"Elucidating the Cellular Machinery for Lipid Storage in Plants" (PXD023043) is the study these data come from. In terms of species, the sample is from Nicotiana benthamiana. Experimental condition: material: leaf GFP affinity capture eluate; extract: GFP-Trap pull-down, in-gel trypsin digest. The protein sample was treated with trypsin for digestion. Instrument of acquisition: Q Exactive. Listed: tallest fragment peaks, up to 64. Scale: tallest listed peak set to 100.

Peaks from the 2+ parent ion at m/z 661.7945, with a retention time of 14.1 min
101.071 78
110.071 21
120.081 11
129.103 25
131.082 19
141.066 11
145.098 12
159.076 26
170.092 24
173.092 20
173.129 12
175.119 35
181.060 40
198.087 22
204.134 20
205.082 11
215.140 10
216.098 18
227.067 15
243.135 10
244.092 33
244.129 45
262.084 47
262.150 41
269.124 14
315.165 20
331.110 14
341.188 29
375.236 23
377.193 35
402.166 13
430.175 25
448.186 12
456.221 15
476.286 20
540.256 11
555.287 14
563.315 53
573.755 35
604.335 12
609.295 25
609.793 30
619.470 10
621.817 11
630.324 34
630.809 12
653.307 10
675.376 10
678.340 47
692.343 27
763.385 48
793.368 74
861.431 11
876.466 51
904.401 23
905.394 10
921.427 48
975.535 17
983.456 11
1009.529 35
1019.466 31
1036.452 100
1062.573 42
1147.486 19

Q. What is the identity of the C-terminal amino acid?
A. Arginine [R].

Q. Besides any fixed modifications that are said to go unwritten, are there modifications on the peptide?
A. Modifications to report: none.

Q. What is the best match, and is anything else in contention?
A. ASQDQDDSTLSR
Conf.: 99%
Alternatives: -

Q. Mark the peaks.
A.
| m/z | ion |
|---|---|
| 101.071 | immonium Q |
| 131.082 | a2 |
| 141.066 | b2-H2O |
| 159.076 | b2 |
| 175.119 | y1 |
| 262.150 | y2 |
| 269.124 | b3-H2O |
| 375.236 | y3 |
| 402.166 | b4 |
| 476.286 | y4 |
| 563.315 | y5 |
| 573.755 | y10-H2O++ |
| 678.340 | y6 |
| 793.368 | y7 |
| 904.401 | y8-NH3 |
| 921.427 | y8 |
| 1036.452 | y9 |
| 1147.486 | y10-NH3 |

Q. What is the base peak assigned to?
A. m/z 1036.452, ion y9, the last 9 residues (DQDDSTLSR), charge 1+.

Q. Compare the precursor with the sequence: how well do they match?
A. -0.1 ppm, based on a calculated m/z of 661.7946.